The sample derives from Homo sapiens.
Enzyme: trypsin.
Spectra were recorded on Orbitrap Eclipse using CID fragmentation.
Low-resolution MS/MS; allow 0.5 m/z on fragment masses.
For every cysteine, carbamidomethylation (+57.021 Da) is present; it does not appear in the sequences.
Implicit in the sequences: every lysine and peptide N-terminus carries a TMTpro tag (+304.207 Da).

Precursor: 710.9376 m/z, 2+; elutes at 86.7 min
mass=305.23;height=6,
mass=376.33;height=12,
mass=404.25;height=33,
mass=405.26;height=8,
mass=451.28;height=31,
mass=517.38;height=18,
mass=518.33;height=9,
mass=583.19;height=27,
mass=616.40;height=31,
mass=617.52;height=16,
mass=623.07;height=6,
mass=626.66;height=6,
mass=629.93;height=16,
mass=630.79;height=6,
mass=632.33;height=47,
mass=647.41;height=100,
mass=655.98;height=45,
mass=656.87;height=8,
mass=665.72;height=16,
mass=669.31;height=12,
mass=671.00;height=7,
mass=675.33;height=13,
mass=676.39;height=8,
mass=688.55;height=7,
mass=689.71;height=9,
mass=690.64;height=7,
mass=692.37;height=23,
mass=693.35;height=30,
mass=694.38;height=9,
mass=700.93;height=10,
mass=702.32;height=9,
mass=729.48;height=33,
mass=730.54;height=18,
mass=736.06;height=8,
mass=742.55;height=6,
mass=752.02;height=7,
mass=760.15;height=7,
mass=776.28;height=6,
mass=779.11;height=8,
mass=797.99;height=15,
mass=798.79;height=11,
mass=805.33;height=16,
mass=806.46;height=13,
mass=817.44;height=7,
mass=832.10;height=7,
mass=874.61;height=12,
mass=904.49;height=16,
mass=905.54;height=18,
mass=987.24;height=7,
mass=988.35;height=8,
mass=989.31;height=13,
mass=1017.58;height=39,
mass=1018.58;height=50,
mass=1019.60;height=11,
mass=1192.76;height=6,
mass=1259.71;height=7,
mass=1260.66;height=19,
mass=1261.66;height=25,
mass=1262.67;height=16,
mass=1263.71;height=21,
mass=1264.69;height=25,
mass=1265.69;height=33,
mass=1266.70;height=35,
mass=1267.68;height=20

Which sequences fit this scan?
{"VLVIPICFR": "95%"}

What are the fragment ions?
305.23 y2-NH3, 376.33 a1, 404.25 b1, 405.26 b1 M+1, 517.38 b2, 616.40 b3, 617.52 b3 M+1, 675.33 y5-NH3, 692.37 y5, 729.48 b4, 730.54 b4 M+1, 805.33 y6, 904.49 y7, 1017.58 y8

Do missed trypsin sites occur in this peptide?
There are none.

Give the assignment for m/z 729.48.
m/z 729.48, ion b4, the first 4 residues (VLVI), charge 1+.

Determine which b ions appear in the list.
b1, b2, b3 and b4.

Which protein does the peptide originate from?
Leucine-rich repeat and calponin homology domain-containing protein 1 (LRCH1, Q9Y2L9), residues 245 to 253.